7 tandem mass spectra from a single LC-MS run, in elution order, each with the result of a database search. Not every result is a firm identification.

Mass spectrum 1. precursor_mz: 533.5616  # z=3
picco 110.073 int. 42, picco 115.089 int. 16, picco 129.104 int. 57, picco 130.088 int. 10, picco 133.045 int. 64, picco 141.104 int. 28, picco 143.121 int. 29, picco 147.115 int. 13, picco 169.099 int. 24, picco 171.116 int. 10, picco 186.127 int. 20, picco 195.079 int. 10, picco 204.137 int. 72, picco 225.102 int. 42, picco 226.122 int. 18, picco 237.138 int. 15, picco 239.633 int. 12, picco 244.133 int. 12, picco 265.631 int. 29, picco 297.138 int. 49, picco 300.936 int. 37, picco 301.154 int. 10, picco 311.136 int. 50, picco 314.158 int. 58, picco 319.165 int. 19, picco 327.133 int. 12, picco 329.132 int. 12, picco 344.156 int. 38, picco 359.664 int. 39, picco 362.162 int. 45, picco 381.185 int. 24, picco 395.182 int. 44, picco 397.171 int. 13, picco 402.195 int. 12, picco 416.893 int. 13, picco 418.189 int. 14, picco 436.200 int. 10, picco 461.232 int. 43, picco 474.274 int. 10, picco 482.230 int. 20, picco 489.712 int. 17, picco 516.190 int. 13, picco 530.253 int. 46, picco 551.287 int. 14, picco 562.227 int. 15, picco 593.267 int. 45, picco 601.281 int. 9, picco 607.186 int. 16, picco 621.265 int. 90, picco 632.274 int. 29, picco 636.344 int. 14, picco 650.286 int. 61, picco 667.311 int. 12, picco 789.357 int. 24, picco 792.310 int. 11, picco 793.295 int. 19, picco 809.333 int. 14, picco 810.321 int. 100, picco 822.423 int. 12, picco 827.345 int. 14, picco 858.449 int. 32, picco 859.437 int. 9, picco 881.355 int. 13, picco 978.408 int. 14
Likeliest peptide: SHHVC(cam)PAC(cam)GQ(-nh3)YDGK [0.70]
Peak assignments:
picco 110.073 int. 42 (immonium H), picco 115.089 int. 16 (?), picco 129.104 int. 57 (y1-H2O), picco 130.088 int. 10 (y1-NH3), picco 133.045 int. 64 (immonium C(cam)), picco 141.104 int. 28 (internal PA-CO), picco 143.121 int. 29 (?), picco 147.115 int. 13 (y1), picco 169.099 int. 24 (internal PA), picco 171.116 int. 10 (?), picco 186.127 int. 20 (y2-H2O), picco 195.079 int. 10 (?), picco 204.137 int. 72 (y2), picco 225.102 int. 42 (b2), picco 226.122 int. 18 (?), picco 237.138 int. 15 (internal HV), picco 239.633 int. 12 (?), picco 244.133 int. 12 (?), picco 265.631 int. 29 (?), picco 297.138 int. 49 (y5++), picco 300.936 int. 37 (?), picco 301.154 int. 10 (y3-H2O), picco 311.136 int. 50 (b5++), picco 314.158 int. 58 (?), picco 319.165 int. 19 (y3), picco 327.133 int. 12 (?), picco 329.132 int. 12 (internal C(cam)PA), picco 344.156 int. 38 (?), picco 359.664 int. 39 (b6++), picco 362.162 int. 45 (b3), picco 381.185 int. 24 (?), picco 395.182 int. 44 (b7++), picco 397.171 int. 13 (internal HVC(cam)), picco 402.195 int. 12 (?), picco 416.893 int. 13 (?), picco 418.189 int. 14 (?), picco 436.200 int. 10 (?), picco 461.232 int. 43 (b4), picco 474.274 int. 10 (?), picco 482.230 int. 20 (y4), picco 489.712 int. 17 (y9++), picco 516.190 int. 13 (?), picco 530.253 int. 46 (?), picco 551.287 int. 14 (?), picco 562.227 int. 15 (?), picco 593.267 int. 45 (y5), picco 601.281 int. 9 (?), picco 607.186 int. 16 (?), picco 621.265 int. 90 (b5), picco 632.274 int. 29 (y6-H2O), picco 636.344 int. 14 (?), picco 650.286 int. 61 (y6), picco 667.311 int. 12 (?), picco 789.357 int. 24 (b7), picco 792.310 int. 11 (y7-H2O), picco 793.295 int. 19 (y7-NH3), picco 809.333 int. 14 (?), picco 810.321 int. 100 (y7), picco 822.423 int. 12 (?), picco 827.345 int. 14 (?), picco 858.449 int. 32 (?), picco 859.437 int. 9 (?), picco 881.355 int. 13 (y8), picco 978.408 int. 14 (y9)

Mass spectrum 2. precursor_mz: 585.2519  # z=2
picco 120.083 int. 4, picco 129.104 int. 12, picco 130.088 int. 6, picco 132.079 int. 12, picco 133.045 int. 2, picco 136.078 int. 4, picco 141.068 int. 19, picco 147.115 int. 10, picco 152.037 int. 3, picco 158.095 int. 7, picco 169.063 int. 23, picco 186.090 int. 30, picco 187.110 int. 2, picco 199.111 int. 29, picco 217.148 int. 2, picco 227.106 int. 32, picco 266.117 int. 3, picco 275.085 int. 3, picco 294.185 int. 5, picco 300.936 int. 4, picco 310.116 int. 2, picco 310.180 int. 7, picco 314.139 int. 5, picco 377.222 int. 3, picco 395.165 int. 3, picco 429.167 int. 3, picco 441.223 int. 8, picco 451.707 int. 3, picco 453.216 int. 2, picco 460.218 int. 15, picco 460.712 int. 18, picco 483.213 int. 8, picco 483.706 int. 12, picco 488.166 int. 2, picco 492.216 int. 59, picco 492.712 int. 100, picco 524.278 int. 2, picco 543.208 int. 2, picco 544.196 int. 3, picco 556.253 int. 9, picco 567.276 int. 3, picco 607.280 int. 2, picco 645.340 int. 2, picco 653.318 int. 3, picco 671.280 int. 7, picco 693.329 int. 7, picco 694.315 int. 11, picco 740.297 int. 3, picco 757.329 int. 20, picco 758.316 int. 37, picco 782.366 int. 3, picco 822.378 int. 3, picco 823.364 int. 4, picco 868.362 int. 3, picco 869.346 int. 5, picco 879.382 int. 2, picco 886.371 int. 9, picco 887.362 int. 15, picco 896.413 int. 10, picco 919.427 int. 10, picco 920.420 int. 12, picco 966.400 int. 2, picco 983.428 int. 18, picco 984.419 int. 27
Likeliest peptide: ANPESN(deam)DM(ox)FK [0.99]
Peak assignments:
picco 120.083 int. 4 (immonium F), picco 129.104 int. 12 (y1-H2O), picco 130.088 int. 6 (y1-NH3), picco 132.079 int. 12 (?), picco 133.045 int. 2 (?), picco 136.078 int. 4 (?), picco 141.068 int. 19 (?), picco 147.115 int. 10 (y1), picco 152.037 int. 3 (?), picco 158.095 int. 7 (a2), picco 169.063 int. 23 (b2-NH3), picco 186.090 int. 30 (b2), picco 187.110 int. 2 (?), picco 199.111 int. 29 (internal PE-CO), picco 217.148 int. 2 (?), picco 227.106 int. 32 (internal PE), picco 266.117 int. 3 (b3-NH3), picco 275.085 int. 3 (?), picco 294.185 int. 5 (y2), picco 300.936 int. 4 (?), picco 310.116 int. 2 (?), picco 310.180 int. 7 (?), picco 314.139 int. 5 (internal PES), picco 377.222 int. 3 (y3-CH4SO), picco 395.165 int. 3 (b4-NH3), picco 429.167 int. 3 (internal PESN(deam)), picco 441.223 int. 8 (y3), picco 451.707 int. 3 (?), picco 453.216 int. 2 (?), picco 460.218 int. 15 (?), picco 460.712 int. 18 (y8-CH4SO++), picco 483.213 int. 8 (?), picco 483.706 int. 12 (y8-H2O++), picco 488.166 int. 2 (?), picco 492.216 int. 59 (?), picco 492.712 int. 100 (y8++), picco 524.278 int. 2 (?), picco 543.208 int. 2 (?), picco 544.196 int. 3 (internal PESN(deam)D), picco 556.253 int. 9 (y4), picco 567.276 int. 3 (?), picco 607.280 int. 2 (y5-CH4SO), picco 645.340 int. 2 (?), picco 653.318 int. 3 (?), picco 671.280 int. 7 (y5), picco 693.329 int. 7 (?), picco 694.315 int. 11 (y6-CH4SO), picco 740.297 int. 3 (y6-H2O), picco 757.329 int. 20 (?), picco 758.316 int. 37 (y6), picco 782.366 int. 3 (?), picco 822.378 int. 3 (?), picco 823.364 int. 4 (y7-CH4SO), picco 868.362 int. 3 (?), picco 869.346 int. 5 (y7-H2O), picco 879.382 int. 2 (?), picco 886.371 int. 9 (?), picco 887.362 int. 15 (y7), picco 896.413 int. 10 (?), picco 919.427 int. 10 (?), picco 920.420 int. 12 (y8-CH4SO), picco 966.400 int. 2 (y8-H2O), picco 983.428 int. 18 (?), picco 984.419 int. 27 (y8)

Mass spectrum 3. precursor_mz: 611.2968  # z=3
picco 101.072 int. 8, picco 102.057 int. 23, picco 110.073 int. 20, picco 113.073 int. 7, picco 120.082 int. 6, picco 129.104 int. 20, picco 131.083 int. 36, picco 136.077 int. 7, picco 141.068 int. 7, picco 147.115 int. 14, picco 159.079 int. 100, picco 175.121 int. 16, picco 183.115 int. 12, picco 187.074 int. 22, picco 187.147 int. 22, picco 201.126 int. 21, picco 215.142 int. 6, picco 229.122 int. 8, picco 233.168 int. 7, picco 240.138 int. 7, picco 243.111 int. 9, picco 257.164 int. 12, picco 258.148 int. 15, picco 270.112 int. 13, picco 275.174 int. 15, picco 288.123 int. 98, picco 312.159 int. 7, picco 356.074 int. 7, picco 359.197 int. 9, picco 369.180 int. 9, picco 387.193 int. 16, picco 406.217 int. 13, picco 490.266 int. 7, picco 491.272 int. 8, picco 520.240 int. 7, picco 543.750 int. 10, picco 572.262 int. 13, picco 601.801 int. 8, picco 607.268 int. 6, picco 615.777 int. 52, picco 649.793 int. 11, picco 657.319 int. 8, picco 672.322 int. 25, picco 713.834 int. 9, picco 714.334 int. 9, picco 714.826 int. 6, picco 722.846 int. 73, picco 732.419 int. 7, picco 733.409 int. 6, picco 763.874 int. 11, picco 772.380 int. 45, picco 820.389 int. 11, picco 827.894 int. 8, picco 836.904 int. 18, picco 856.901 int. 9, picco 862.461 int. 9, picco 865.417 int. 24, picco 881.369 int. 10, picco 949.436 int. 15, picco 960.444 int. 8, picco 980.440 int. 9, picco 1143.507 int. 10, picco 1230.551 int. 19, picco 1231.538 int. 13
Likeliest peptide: TGEVTISGHEYNHMQK as its M+1 isotope [0.99]
Peak assignments:
picco 101.072 int. 8 (immonium Q), picco 102.057 int. 23 (immonium E), picco 110.073 int. 20 (immonium H), picco 113.073 int. 7 (?), picco 120.082 int. 6 (?), picco 129.104 int. 20 (y1-H2O), picco 131.083 int. 36 (a2), picco 136.077 int. 7 (immonium Y), picco 141.068 int. 7 (b2-H2O), picco 147.115 int. 14 (y1), picco 159.079 int. 100 (b2), picco 175.121 int. 16 (?), picco 183.115 int. 12 (internal VT-H2O), picco 187.074 int. 22 (internal GE), picco 187.147 int. 22 (internal TI-CO), picco 201.126 int. 21 (internal VT), picco 215.142 int. 6 (internal TI), picco 229.122 int. 8 (internal EV), picco 233.168 int. 7 (?), picco 240.138 int. 7 (?), picco 243.111 int. 9 (?), picco 257.164 int. 12 (y2-H2O), picco 258.148 int. 15 (y2-NH3), picco 270.112 int. 13 (b3-H2O), picco 275.174 int. 15 (y2), picco 288.123 int. 98 (b3), picco 312.159 int. 7 (?), picco 356.074 int. 7 (?), picco 359.197 int. 9 (a4), picco 369.180 int. 9 (b4-H2O), picco 387.193 int. 16 (b4), picco 406.217 int. 13 (y3), picco 490.266 int. 7 (?), picco 491.272 int. 8 (?), picco 520.240 int. 7 (?), picco 543.750 int. 10 (y8++), picco 572.262 int. 13 (y9++), picco 601.801 int. 8 (?), picco 607.268 int. 6 (y10-NH3++), picco 615.777 int. 52 (y10++), picco 649.793 int. 11 (?), picco 657.319 int. 8 (y5), picco 672.322 int. 25 (y11++), picco 713.834 int. 9 (y12-H2O++), picco 714.334 int. 9 (y12-NH3++), picco 714.826 int. 6 (?), picco 722.846 int. 73 (y12++), picco 732.419 int. 7 (?), picco 733.409 int. 6 (?), picco 763.874 int. 11 (y13-NH3++), picco 772.380 int. 45 (y13++), picco 820.389 int. 11 (y6), picco 827.894 int. 8 (y14-H2O++), picco 836.904 int. 18 (y14++), picco 856.901 int. 9 (y15-NH3++), picco 862.461 int. 9 (?), picco 865.417 int. 24 (y15++), picco 881.369 int. 10 (?), picco 949.436 int. 15 (y7), picco 960.444 int. 8 (?), picco 980.440 int. 9 (?), picco 1143.507 int. 10 (y9), picco 1230.551 int. 19 (y10), picco 1231.538 int. 13 (?)

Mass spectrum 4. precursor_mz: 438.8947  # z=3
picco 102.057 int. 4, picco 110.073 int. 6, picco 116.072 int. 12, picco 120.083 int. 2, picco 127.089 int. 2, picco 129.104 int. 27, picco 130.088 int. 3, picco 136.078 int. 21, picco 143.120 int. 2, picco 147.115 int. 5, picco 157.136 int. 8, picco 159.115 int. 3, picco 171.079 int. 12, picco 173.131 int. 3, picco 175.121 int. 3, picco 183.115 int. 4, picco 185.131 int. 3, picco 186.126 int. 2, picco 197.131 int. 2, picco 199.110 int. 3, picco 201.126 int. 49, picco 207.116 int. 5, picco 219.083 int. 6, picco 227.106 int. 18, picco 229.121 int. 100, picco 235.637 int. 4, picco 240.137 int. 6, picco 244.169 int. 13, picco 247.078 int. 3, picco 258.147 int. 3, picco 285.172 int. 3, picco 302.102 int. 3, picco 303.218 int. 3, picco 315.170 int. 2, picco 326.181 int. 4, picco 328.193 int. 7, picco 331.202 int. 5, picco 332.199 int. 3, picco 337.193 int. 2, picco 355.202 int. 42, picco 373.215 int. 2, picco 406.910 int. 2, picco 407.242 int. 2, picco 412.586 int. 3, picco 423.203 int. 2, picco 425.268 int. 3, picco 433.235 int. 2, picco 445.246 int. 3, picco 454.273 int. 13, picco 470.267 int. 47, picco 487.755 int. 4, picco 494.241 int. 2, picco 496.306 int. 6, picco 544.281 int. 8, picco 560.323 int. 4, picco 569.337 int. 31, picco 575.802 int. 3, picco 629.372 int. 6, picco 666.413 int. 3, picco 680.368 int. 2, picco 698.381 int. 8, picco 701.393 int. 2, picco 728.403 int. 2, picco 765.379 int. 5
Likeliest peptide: YAVDHALPDQGK as its M+1 isotope [0.90]
Peak assignments:
picco 102.057 int. 4 (?), picco 110.073 int. 6 (immonium H), picco 116.072 int. 12 (?), picco 120.083 int. 2 (?), picco 127.089 int. 2 (?), picco 129.104 int. 27 (y1-H2O), picco 130.088 int. 3 (y1-NH3), picco 136.078 int. 21 (immonium Y), picco 143.120 int. 2 (?), picco 147.115 int. 5 (y1), picco 157.136 int. 8 (?), picco 159.115 int. 3 (?), picco 171.079 int. 12 (?), picco 173.131 int. 3 (?), picco 175.121 int. 3 (?), picco 183.115 int. 4 (?), picco 185.131 int. 3 (?), picco 186.126 int. 2 (y2-H2O), picco 197.131 int. 2 (?), picco 199.110 int. 3 (?), picco 201.126 int. 49 (?), picco 207.116 int. 5 (a2), picco 219.083 int. 6 (?), picco 227.106 int. 18 (?), picco 229.121 int. 100 (?), picco 235.637 int. 4 (?), picco 240.137 int. 6 (?), picco 244.169 int. 13 (?), picco 247.078 int. 3 (?), picco 258.147 int. 3 (?), picco 285.172 int. 3 (?), picco 302.102 int. 3 (?), picco 303.218 int. 3 (?), picco 315.170 int. 2 (y3-NH3), picco 326.181 int. 4 (?), picco 328.193 int. 7 (?), picco 331.202 int. 5 (?), picco 332.199 int. 3 (y3), picco 337.193 int. 2 (?), picco 355.202 int. 42 (?), picco 373.215 int. 2 (?), picco 406.910 int. 2 (?), picco 407.242 int. 2 (?), picco 412.586 int. 3 (?), picco 423.203 int. 2 (?), picco 425.268 int. 3 (?), picco 433.235 int. 2 (y8++), picco 445.246 int. 3 (?), picco 454.273 int. 13 (?), picco 470.267 int. 47 (?), picco 487.755 int. 4 (?), picco 494.241 int. 2 (?), picco 496.306 int. 6 (?), picco 544.281 int. 8 (y5), picco 560.323 int. 4 (?), picco 569.337 int. 31 (?), picco 575.802 int. 3 (y11++), picco 629.372 int. 6 (?), picco 666.413 int. 3 (?), picco 680.368 int. 2 (?), picco 698.381 int. 8 (?), picco 701.393 int. 2 (?), picco 728.403 int. 2 (y7), picco 765.379 int. 5 (?)

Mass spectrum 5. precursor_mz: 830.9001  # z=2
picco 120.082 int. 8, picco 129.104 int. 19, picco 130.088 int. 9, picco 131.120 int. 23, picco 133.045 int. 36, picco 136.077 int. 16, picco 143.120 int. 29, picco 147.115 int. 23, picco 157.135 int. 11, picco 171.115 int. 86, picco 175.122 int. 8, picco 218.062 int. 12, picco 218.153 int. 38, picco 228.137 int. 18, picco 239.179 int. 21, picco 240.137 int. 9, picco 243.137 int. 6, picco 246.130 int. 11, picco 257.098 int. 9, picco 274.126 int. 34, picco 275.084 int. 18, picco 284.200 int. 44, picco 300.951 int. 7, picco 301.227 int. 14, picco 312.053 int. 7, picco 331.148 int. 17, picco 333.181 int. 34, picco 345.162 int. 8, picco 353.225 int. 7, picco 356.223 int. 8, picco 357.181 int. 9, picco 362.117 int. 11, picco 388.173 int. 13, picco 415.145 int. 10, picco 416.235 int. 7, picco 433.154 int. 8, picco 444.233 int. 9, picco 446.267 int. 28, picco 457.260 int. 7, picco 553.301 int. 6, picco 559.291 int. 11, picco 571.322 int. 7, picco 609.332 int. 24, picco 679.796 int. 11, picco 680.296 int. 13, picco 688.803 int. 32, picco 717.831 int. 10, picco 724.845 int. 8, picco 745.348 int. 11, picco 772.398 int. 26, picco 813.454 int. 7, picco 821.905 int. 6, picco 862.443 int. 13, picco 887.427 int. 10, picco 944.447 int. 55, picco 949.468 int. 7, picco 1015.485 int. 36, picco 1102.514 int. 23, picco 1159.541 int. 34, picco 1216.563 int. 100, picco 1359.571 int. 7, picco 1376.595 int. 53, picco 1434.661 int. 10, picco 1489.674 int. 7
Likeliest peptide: VAIC(cam)GGSAGDYYLDAK as its M+1 isotope [0.99]
Peak assignments:
picco 120.082 int. 8 (?), picco 129.104 int. 19 (y1-H2O), picco 130.088 int. 9 (y1-NH3), picco 131.120 int. 23 (?), picco 133.045 int. 36 (immonium C(cam)), picco 136.077 int. 16 (immonium Y), picco 143.120 int. 29 (a2), picco 147.115 int. 23 (y1), picco 157.135 int. 11 (?), picco 171.115 int. 86 (b2), picco 175.122 int. 8 (?), picco 218.062 int. 12 (internal C(cam)G), picco 218.153 int. 38 (y2), picco 228.137 int. 18 (?), picco 239.179 int. 21 (?), picco 240.137 int. 9 (?), picco 243.137 int. 6 (?), picco 246.130 int. 11 (internal IC(cam)-CO), picco 257.098 int. 9 (?), picco 274.126 int. 34 (internal IC(cam)), picco 275.084 int. 18 (internal C(cam)GG), picco 284.200 int. 44 (b3), picco 300.951 int. 7 (?), picco 301.227 int. 14 (?), picco 312.053 int. 7 (?), picco 331.148 int. 17 (internal IC(cam)G), picco 333.181 int. 34 (y3), picco 345.162 int. 8 (internal AIC(cam)), picco 353.225 int. 7 (?), picco 356.223 int. 8 (?), picco 357.181 int. 9 (?), picco 362.117 int. 11 (internal C(cam)GGS), picco 388.173 int. 13 (internal IC(cam)GG), picco 415.145 int. 10 (?), picco 416.235 int. 7 (a4), picco 433.154 int. 8 (?), picco 444.233 int. 9 (b4), picco 446.267 int. 28 (y4), picco 457.260 int. 7 (?), picco 553.301 int. 6 (?), picco 559.291 int. 11 (?), picco 571.322 int. 7 (?), picco 609.332 int. 24 (y5), picco 679.796 int. 11 (y13-H2O++), picco 680.296 int. 13 (y13-H2O++ isotope), picco 688.803 int. 32 (y13++), picco 717.831 int. 10 (?), picco 724.845 int. 8 (?), picco 745.348 int. 11 (y14++), picco 772.398 int. 26 (y6), picco 813.454 int. 7 (?), picco 821.905 int. 6 (?), picco 862.443 int. 13 (?), picco 887.427 int. 10 (y7), picco 944.447 int. 55 (y8), picco 949.468 int. 7 (?), picco 1015.485 int. 36 (y9), picco 1102.514 int. 23 (y10), picco 1159.541 int. 34 (y11), picco 1216.563 int. 100 (y12), picco 1359.571 int. 7 (y13-NH3), picco 1376.595 int. 53 (y13), picco 1434.661 int. 10 (?), picco 1489.674 int. 7 (y14)

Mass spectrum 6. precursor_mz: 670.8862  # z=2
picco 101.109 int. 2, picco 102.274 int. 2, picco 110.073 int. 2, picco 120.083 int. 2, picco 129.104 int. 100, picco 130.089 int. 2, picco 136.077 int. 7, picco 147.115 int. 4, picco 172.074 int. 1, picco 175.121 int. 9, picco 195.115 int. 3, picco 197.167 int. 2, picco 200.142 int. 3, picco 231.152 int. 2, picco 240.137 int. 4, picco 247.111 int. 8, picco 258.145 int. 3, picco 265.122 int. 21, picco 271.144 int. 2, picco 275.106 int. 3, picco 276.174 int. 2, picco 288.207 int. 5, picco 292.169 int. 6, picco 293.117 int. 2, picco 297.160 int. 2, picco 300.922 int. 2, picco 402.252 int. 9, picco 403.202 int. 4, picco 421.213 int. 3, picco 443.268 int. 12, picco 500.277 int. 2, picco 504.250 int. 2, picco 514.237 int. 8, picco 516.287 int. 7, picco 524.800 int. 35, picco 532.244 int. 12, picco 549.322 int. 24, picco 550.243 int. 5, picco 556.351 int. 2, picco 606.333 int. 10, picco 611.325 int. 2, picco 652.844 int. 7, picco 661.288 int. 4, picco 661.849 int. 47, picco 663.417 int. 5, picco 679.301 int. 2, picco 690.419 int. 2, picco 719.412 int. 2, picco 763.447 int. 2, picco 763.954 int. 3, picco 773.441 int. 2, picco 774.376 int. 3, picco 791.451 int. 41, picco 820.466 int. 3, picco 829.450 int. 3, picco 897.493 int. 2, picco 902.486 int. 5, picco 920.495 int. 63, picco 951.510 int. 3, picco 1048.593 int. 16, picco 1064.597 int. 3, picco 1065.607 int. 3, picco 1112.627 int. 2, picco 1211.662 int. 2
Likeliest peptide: KFLMTYLPAQK as its M+1 isotope [0.98]
Peak assignments:
picco 101.109 int. 2 (a1), picco 102.274 int. 2 (?), picco 110.073 int. 2 (?), picco 120.083 int. 2 (immonium F), picco 129.104 int. 100 (y1-H2O), picco 130.089 int. 2 (y1-NH3), picco 136.077 int. 7 (immonium Y), picco 147.115 int. 4 (y1), picco 172.074 int. 1 (?), picco 175.121 int. 9 (?), picco 195.115 int. 3 (?), picco 197.167 int. 2 (?), picco 200.142 int. 3 (?), picco 231.152 int. 2 (?), picco 240.137 int. 4 (?), picco 247.111 int. 8 (?), picco 258.145 int. 3 (y2-NH3), picco 265.122 int. 21 (?), picco 271.144 int. 2 (?), picco 275.106 int. 3 (?), picco 276.174 int. 2 (b2), picco 288.207 int. 5 (?), picco 292.169 int. 6 (?), picco 293.117 int. 2 (?), picco 297.160 int. 2 (?), picco 300.922 int. 2 (?), picco 402.252 int. 9 (?), picco 403.202 int. 4 (?), picco 421.213 int. 3 (?), picco 443.268 int. 12 (y4), picco 500.277 int. 2 (?), picco 504.250 int. 2 (?), picco 514.237 int. 8 (?), picco 516.287 int. 7 (?), picco 524.800 int. 35 (?), picco 532.244 int. 12 (?), picco 549.322 int. 24 (?), picco 550.243 int. 5 (?), picco 556.351 int. 2 (y5), picco 606.333 int. 10 (y10++), picco 611.325 int. 2 (?), picco 652.844 int. 7 (?), picco 661.288 int. 4 (?), picco 661.849 int. 47 (?), picco 663.417 int. 5 (?), picco 679.301 int. 2 (?), picco 690.419 int. 2 (?), picco 719.412 int. 2 (y6), picco 763.447 int. 2 (?), picco 763.954 int. 3 (?), picco 773.441 int. 2 (?), picco 774.376 int. 3 (?), picco 791.451 int. 41 (?), picco 820.466 int. 3 (y7), picco 829.450 int. 3 (?), picco 897.493 int. 2 (b7), picco 902.486 int. 5 (?), picco 920.495 int. 63 (?), picco 951.510 int. 3 (y8), picco 1048.593 int. 16 (?), picco 1064.597 int. 3 (y9), picco 1065.607 int. 3 (b9), picco 1112.627 int. 2 (?), picco 1211.662 int. 2 (y10)

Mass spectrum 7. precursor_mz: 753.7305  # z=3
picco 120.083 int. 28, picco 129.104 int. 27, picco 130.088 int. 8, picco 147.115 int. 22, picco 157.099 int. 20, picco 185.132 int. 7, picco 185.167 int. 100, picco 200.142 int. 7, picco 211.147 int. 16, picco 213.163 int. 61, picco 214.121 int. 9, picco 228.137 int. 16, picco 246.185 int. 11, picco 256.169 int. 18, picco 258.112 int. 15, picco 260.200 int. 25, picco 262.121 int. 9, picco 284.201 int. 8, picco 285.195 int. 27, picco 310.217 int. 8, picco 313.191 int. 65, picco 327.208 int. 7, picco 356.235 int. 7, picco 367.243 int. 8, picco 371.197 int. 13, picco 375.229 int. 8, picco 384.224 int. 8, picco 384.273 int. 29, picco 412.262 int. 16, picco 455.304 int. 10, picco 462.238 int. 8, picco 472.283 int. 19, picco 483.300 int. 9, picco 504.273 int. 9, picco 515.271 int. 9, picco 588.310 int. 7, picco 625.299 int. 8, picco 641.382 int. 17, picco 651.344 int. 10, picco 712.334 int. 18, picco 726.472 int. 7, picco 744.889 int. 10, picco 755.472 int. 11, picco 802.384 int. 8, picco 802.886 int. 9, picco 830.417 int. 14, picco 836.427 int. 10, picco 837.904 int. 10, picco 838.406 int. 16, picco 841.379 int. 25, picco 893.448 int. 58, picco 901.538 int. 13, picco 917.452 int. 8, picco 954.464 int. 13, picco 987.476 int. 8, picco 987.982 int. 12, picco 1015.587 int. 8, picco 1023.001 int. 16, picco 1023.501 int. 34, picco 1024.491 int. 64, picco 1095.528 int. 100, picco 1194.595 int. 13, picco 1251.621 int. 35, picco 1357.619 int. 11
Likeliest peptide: VLAGEIAFVTSDHSPC(cam)TPDLK as its M+2 isotope [0.90]
Peak assignments:
picco 120.083 int. 28 (immonium F), picco 129.104 int. 27 (y1-H2O), picco 130.088 int. 8 (y1-NH3), picco 147.115 int. 22 (y1), picco 157.099 int. 20 (?), picco 185.132 int. 7 (?), picco 185.167 int. 100 (a2), picco 200.142 int. 7 (?), picco 211.147 int. 16 (?), picco 213.163 int. 61 (b2), picco 214.121 int. 9 (?), picco 228.137 int. 16 (?), picco 246.185 int. 11 (?), picco 256.169 int. 18 (?), picco 258.112 int. 15 (internal AGE), picco 260.200 int. 25 (y2), picco 262.121 int. 9 (?), picco 284.201 int. 8 (b3), picco 285.195 int. 27 (?), picco 310.217 int. 8 (?), picco 313.191 int. 65 (?), picco 327.208 int. 7 (?), picco 356.235 int. 7 (?), picco 367.243 int. 8 (?), picco 371.197 int. 13 (internal LAGE), picco 375.229 int. 8 (y3), picco 384.224 int. 8 (?), picco 384.273 int. 29 (?), picco 412.262 int. 16 (?), picco 455.304 int. 10 (?), picco 462.238 int. 8 (?), picco 472.283 int. 19 (y4), picco 483.300 int. 9 (?), picco 504.273 int. 9 (?), picco 515.271 int. 9 (?), picco 588.310 int. 7 (?), picco 625.299 int. 8 (?), picco 641.382 int. 17 (?), picco 651.344 int. 10 (?), picco 712.334 int. 18 (?), picco 726.472 int. 7 (?), picco 744.889 int. 10 (?), picco 755.472 int. 11 (?), picco 802.384 int. 8 (y14++), picco 802.886 int. 9 (y14++ isotope), picco 830.417 int. 14 (y7), picco 836.427 int. 10 (?), picco 837.904 int. 10 (y15++), picco 838.406 int. 16 (y15++ isotope), picco 841.379 int. 25 (?), picco 893.448 int. 58 (b17++), picco 901.538 int. 13 (?), picco 917.452 int. 8 (y8), picco 954.464 int. 13 (?), picco 987.476 int. 8 (y18++), picco 987.982 int. 12 (y18++ isotope), picco 1015.587 int. 8 (?), picco 1023.001 int. 16 (y19++), picco 1023.501 int. 34 (y19++ isotope), picco 1024.491 int. 64 (?), picco 1095.528 int. 100 (?), picco 1194.595 int. 13 (?), picco 1251.621 int. 35 (?), picco 1357.619 int. 11 (y12)

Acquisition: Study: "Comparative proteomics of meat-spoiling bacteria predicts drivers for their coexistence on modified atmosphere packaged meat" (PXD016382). Sample details: material: bacterial cells; medium: meat simulation medium; time: exponential growth phase. Proteins were proteolysed with trypsin. Precursors were fragmented using HCD; instrument: Q Exactive HF-X.